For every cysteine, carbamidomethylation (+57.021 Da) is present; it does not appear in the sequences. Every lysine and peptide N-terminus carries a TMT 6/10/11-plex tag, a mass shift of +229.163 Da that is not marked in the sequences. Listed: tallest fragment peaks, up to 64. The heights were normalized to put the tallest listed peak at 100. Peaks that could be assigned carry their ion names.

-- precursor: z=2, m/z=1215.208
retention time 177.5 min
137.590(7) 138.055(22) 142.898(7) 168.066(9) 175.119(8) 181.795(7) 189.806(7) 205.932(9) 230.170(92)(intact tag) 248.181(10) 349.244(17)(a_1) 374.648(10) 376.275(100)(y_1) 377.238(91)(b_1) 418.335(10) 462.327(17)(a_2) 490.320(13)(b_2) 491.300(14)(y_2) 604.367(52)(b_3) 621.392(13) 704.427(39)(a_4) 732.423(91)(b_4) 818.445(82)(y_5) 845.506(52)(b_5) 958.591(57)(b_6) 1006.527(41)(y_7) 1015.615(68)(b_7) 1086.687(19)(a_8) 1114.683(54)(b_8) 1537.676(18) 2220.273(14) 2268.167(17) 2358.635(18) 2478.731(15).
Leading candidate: FINQLLGVVPLSTPTEDK
Confidence in the match: very high, 99%
Modified residues: only the fixed ones | Formula: C106[13C]8H187N23[15N]2O32 | Theoretical neutral mass: 2428.3983 Da | Bond coverage: 12 of 17 | Protein's organism: Homo sapiens | Measured neutral mass: 2428.401 Da

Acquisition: The sample was taken from Homo sapiens. Digestion enzyme: trypsin. Instrument and fragmentation method: Q Exactive, HCD.